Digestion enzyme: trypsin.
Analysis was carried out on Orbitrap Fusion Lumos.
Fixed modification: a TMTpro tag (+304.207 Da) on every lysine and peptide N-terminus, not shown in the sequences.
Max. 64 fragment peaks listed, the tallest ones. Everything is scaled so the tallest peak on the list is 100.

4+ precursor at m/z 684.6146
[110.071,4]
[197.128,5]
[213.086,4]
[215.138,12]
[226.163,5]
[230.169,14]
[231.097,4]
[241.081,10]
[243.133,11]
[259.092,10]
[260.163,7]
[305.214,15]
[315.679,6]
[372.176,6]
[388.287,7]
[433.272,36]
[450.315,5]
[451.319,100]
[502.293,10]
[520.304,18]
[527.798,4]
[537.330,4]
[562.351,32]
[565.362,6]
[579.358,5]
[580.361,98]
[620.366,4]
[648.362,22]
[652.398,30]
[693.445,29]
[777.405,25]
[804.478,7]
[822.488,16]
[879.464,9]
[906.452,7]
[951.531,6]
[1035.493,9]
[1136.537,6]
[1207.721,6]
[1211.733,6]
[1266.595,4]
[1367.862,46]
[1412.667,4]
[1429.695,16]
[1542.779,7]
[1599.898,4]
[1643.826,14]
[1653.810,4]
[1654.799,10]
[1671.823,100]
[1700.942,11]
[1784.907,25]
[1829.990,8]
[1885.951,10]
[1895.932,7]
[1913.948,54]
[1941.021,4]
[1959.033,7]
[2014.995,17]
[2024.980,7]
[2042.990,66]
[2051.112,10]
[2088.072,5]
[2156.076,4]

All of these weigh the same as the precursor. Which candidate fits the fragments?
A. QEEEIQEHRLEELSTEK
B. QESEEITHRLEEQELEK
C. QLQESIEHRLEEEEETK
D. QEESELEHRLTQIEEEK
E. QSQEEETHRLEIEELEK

Candidate E: QSQEEETHRLEIEELEK. Number of matched b and y ions: 5 for A, 9 for B, 3 for C, 7 for D and 25 for E.

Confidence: 0.99
Interpreted peaks: [(110.071, "imm(H)"), (213.086, "int. ET-H2O"), (215.138, "int. LE-CO"), (226.163, "y(1)++"), (231.097, "int. ET"), (241.081, "int. EE-H2O"), (243.133, "int. LE"), (259.092, "int. EE"), (305.214, "tag ion"), (372.176, "int. EIE"), (433.272, "b(1)+"), (451.319, "y(1)+"), (502.293, "b(2)-H2O+"), (520.304, "b(2)+"), (562.351, "y(2)-H2O+"), (580.361, "y(2)+"), (620.366, "a(3)+"), (648.362, "b(3)+"), (693.445, "y(3)+"), (777.405, "b(4)+"), (804.478, "y(4)-H2O+"), (822.488, "y(4)+"), (906.452, "b(5)+"), (951.531, "y(5)+"), (1035.493, "b(6)+"), (1136.537, "b(7)+"), (1412.667, "b(9)-NH3+"), (1429.695, "b(9)+"), (1542.779, "b(10)+"), (1599.898, "y(10)+"), (1643.826, "a(11)+"), (1653.810, "b(11)-H2O+"), (1654.799, "b(11)-NH3+"), (1671.823, "b(11)+"), (1700.942, "y(11)+"), (1784.907, "b(12)+"), (1829.990, "y(12)+"), (1885.951, "a(13)+"), (1895.932, "b(13)-H2O+"), (1913.948, "b(13)+"), (1941.021, "y(13)-H2O+"), (1959.033, "y(13)+"), (2014.995, "a(14)+"), (2024.980, "b(14)-H2O+"), (2042.990, "b(14)+"), (2088.072, "y(14)+"), (2156.076, "b(15)+")]